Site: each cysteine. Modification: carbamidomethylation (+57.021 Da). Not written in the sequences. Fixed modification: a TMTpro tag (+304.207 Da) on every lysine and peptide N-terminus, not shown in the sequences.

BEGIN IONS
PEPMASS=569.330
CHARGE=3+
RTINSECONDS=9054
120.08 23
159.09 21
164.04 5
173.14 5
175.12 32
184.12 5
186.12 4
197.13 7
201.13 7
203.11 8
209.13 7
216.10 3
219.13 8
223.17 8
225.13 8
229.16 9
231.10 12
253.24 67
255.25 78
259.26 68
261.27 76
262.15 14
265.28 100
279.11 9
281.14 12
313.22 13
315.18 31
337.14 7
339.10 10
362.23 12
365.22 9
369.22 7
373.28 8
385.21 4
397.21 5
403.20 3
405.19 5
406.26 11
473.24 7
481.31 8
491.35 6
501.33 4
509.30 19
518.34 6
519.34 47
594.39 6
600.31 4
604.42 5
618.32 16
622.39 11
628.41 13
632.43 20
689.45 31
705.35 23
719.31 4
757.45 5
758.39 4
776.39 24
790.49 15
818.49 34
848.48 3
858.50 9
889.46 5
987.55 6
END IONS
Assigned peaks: immonium F 120.08 | b1 362.23 | a2 481.31 | b2 509.30 | a3 594.39 | b3 622.39 | y5 628.41 | y6 757.45 | b5 848.48 | y7 858.50 | y8 987.55
Assignment: GFLPETELLNLR, 85%
Mods: only the fixed ones; Formula: C72[13C]7H129N17[15N]2O22; Share of listed intensity explained: 11%; Cleavages seen: 7 of 11; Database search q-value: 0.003; From protein: Transketolase (Tkt, G3GUU5); Protein positions: 90-101; Protein's organism: Cricetulus griseus; Cleavage: one end was not made by the enzyme

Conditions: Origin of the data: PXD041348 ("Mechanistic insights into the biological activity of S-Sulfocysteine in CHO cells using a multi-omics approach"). Derived from Cricetulus griseus. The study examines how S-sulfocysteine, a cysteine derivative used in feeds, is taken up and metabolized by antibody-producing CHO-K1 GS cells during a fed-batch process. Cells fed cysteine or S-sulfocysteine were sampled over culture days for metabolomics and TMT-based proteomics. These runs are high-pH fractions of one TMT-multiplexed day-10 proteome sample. The sample: run type: fraction series; strain: CHO-K1 GS; material: cells; extract: tryptic peptides, high pH reversed-phase fraction; fraction: fraction 3. Proteolytic enzyme: trypsin. Instrument = timsTOF Pro.